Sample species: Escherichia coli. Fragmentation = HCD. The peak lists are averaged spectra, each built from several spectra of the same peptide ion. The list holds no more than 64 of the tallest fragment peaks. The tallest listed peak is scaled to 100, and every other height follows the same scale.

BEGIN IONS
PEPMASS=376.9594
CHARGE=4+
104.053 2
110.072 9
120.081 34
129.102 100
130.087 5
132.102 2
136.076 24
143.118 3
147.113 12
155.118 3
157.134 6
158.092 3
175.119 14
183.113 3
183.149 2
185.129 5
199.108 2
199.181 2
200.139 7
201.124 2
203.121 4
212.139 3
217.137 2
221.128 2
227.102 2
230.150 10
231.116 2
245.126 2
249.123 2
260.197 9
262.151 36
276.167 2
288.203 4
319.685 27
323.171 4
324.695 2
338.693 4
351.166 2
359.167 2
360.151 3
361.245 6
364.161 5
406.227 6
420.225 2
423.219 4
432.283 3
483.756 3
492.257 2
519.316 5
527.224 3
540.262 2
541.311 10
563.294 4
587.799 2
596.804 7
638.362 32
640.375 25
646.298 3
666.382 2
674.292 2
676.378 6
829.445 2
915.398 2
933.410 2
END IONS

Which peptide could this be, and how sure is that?
IAKPEHYFSATKL
Reliability: 99%
Close rivals: none

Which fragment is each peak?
{"y1+": 132.102, "y2+": 260.197, "y3+": 361.245, "y4+": 432.283, "y5+": 519.316, "y6+": 666.382, "y7+": 829.445, "y8++": 483.756, "y10++": 596.804, "b2+": 185.129, "b6+": 676.378, "b6++": 338.693, "b7++": 420.225, "y10-H2O++": 587.799, "a2+": 157.134, "internal-PEH": 364.161, "internal-KPEH": 492.257, "internal-PEHY": 527.224, "internal-PEHYF": 674.292, "imm(H)": 110.072, "imm(F)": 120.081, "imm(Y)": 136.076}

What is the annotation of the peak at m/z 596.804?
Peak m/z 596.804 -> y10++: the last 10 residues (PEHYFSATKL), charge 2+.